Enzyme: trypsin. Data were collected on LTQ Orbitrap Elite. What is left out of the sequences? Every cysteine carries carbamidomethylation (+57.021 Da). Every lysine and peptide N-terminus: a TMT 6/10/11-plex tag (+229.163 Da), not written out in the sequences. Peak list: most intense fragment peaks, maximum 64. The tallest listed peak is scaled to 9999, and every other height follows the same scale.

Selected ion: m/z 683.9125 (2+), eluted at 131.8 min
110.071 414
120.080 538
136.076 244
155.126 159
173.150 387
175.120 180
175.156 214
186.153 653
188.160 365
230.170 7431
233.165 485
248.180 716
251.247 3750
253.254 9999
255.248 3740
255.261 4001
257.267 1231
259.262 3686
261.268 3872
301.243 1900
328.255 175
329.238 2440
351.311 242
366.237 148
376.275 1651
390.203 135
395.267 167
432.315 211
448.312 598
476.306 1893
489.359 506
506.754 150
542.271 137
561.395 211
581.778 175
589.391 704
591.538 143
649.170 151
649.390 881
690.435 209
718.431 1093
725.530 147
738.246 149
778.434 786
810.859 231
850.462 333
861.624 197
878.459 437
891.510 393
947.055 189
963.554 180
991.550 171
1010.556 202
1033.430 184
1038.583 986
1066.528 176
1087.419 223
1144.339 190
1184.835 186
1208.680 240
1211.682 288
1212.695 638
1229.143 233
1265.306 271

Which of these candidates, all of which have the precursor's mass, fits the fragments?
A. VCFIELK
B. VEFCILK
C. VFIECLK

C.

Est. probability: 99%
Ion assignments:
ion	m/z
y1	376.275
y2	489.359
y3	649.390
y4	778.434
y5	891.510
y6	1038.583
b1	329.238
b2	476.306
b3	589.391
b4	718.431
b5	878.459
b6	991.550
a1	301.243
a2	448.312
a3	561.395
a4	690.435
a6	963.554
internal FIE	390.203
imm(F)	120.080
intact tag	230.170